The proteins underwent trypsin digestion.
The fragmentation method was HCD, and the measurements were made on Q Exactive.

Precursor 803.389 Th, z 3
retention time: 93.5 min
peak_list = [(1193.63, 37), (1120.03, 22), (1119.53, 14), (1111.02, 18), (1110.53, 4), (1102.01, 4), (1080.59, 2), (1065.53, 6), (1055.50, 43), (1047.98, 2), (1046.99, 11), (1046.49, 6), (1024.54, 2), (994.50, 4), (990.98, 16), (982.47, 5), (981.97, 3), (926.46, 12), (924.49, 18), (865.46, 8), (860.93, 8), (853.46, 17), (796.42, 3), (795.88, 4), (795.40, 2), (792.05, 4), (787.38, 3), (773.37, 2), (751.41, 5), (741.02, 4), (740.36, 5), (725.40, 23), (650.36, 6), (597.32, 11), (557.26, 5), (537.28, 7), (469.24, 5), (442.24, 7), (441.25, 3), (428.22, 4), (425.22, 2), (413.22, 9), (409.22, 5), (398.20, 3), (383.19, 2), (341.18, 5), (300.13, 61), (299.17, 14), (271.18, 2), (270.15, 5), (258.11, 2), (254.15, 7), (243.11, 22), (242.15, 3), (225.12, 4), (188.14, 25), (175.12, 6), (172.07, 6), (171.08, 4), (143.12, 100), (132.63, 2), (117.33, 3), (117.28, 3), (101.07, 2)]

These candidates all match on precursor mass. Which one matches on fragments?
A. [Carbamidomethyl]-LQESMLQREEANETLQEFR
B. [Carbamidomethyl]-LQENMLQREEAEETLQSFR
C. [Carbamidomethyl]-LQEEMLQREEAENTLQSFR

The answer is C, [Carbamidomethyl]-LQEEMLQREEAENTLQSFR.

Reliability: fairly high
Annotation: 101.07 Q immonium; 143.12 a1; 175.12 y1; 242.15 LQ internal; 258.11 QE internal; 271.18 a2; 299.17 b2; 409.22 y3; 428.22 b3; 537.28 y4; 557.26 b4; 650.36 y5; 740.36 y12++; 751.41 y6; 795.40 y13-H2O++; 795.88 y13-NH3++; 860.93 y14++; 865.46 y7; 926.46 y15++; 981.97 y16-H2O++; 982.47 y16-NH3++; 990.98 y16++; 994.50 y8; 1046.49 y17-H2O++; 1046.99 y17-NH3++; 1055.50 y17++; 1065.53 y9; 1110.53 y18-H2O++; 1111.02 y18-NH3++; 1119.53 y18++; 1120.03 y18++ isotope